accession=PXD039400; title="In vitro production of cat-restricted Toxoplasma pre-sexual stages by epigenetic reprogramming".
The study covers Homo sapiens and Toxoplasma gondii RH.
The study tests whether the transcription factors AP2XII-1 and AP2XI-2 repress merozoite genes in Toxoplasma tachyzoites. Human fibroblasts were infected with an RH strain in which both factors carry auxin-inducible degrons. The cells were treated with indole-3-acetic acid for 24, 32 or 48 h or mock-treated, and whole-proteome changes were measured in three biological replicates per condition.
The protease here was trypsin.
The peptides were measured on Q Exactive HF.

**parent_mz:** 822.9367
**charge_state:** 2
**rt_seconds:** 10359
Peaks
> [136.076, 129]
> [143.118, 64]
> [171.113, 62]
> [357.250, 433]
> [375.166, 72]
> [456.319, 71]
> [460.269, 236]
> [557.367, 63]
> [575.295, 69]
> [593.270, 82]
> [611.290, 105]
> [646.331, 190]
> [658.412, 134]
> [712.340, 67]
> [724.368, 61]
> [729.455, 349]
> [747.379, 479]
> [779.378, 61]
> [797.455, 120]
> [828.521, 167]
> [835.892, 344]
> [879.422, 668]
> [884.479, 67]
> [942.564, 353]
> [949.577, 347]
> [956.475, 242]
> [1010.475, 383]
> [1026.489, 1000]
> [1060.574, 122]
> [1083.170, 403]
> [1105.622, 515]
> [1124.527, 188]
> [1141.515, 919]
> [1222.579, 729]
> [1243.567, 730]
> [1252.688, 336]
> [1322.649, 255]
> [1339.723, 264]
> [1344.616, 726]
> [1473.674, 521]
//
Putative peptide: AAYSFYNVATTVPLK
Probability: 0.99
Mods: none; Theoretical neutral mass: 1643.8559 Da; Precursor mass error: +1.8 ppm; Cleavages seen: 10 of 14; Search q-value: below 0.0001; Protein match: Glycylpeptide N-tetradecanoyltransferase (BN1205_039310, A0A125YVL3); Protein positions: 385-399
Marked peaks: imm(Y) = 136.076, y3 = 357.250, b4-H2O = 375.166, y4 = 456.319, y5 = 557.367, y6 = 658.412, y7 = 729.455, y8 = 828.521, y9 = 942.564, y10 = 1105.622, y11 = 1252.688, y12 = 1339.723
Further peaks fit a co-eluting peptide: AVETTDFMTADWVR (2+, m/z 821.38): b2 = 171.113, y3 = 460.269, y4 = 575.295, y5 = 646.331, y6 = 747.379